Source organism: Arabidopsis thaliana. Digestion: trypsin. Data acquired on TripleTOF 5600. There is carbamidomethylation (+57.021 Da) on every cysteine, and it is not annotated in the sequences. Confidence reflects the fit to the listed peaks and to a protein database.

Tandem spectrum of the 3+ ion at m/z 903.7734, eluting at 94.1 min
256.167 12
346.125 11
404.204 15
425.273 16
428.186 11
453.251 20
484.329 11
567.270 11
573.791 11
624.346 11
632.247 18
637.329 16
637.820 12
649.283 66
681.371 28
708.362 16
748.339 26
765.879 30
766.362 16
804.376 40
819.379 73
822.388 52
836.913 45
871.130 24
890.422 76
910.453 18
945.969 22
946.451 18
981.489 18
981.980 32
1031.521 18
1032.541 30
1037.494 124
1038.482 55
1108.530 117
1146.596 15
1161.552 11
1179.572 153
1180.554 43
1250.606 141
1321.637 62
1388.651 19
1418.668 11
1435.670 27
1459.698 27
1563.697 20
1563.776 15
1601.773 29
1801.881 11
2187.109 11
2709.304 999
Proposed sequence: KRSAPTT(+79.97)PINQNAAAAFAAVSEEER (prob. 0.55); else KRS(+79.97)APTTPINQNAAAAFAAVSEEER (prob. 0.40); else KRSAPT(+79.97)TPINQNAAAAFAAVSEEER (prob. 0.05)
Localization is not certain.
Neutral mass: 2708.298 Da
Fragment annotation (best match): internal SEE 346.125, b10^2 573.791, b6-NH3 624.346, y5-NH3 632.247, b11^2 637.820, y5 649.283, b13-H3PO4^2 681.371, y6 748.339, b14^2 765.879, b7-H2O 804.376, y7 819.379, b7 822.388, b16^2 836.913, y8 890.422, b17^2 910.453, b18^2 945.969, b19^2 981.489, b9 1032.541, y9 1037.494, y10 1108.530, y11-H2O 1161.552, y11 1179.572, y12 1250.606, y13 1321.637, b12 1388.651, y14-NH3 1418.668, y14 1435.670, b13 1459.698, b15 1601.773, b17-H2O 1801.881, precursor 2709.304